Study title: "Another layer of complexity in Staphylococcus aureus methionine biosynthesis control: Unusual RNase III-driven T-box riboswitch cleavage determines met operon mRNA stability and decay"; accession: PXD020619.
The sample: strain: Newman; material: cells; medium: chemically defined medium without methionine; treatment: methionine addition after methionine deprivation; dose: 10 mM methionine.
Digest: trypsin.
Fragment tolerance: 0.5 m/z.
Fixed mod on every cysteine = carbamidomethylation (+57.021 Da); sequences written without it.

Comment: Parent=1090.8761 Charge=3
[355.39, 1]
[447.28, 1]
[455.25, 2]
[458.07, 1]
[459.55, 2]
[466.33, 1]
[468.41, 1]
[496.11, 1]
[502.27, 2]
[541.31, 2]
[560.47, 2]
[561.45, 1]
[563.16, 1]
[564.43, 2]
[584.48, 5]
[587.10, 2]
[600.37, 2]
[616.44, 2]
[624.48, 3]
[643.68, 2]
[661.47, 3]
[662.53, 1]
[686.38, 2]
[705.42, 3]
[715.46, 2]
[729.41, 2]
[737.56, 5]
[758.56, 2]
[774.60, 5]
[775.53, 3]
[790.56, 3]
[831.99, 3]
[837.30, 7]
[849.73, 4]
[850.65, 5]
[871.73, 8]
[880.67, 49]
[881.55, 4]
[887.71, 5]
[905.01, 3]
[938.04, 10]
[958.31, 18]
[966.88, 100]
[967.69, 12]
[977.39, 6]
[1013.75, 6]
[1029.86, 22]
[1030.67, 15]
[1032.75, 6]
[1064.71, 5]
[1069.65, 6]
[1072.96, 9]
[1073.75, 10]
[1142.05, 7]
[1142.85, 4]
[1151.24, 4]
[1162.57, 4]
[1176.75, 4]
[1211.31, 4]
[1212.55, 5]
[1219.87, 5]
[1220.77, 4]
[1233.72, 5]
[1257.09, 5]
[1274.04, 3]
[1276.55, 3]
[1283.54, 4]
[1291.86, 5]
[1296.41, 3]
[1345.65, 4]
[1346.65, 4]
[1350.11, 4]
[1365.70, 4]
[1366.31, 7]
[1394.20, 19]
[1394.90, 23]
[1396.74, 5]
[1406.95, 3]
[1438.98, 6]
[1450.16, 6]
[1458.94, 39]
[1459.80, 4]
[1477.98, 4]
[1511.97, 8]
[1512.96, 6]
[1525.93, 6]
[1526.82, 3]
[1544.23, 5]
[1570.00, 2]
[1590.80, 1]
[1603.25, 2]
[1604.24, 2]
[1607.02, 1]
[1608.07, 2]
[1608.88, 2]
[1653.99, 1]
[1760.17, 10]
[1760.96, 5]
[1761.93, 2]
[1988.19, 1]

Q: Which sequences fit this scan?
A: ALGIEGGCNVQLALDPHSFDYYIIEVNPR(+10), 99%

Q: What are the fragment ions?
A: 880.67 (y14++), 1458.94 (y25++), 1394.20 (y24++), 1760.17 (y14), 938.04 (y15++), 871.73 (y14-H2O++), 1511.97 (b15), 1438.98 (y11), 1525.93 (y12), 1013.75 (y8), 1512.96 (b15 isotope), 850.65 (y7), 737.56 (y6), 1291.86 (y10), 1176.75 (y9), 1211.31 (b22++), 1526.82 (y12 isotope), 624.48 (y5), 758.56 (b8), 355.39 (b4), 1988.19 (y16)

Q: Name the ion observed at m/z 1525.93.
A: Ion: y12. m/z: 1525.93. Corresponds to the last 12 residues (SFDYYIIEVNPR), charge 1+.

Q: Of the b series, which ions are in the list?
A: b4, b8, b15 and b22.

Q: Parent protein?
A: Carbamoyl phosphate synthase large chain (carB, A6QGA4), residues 274 to 302.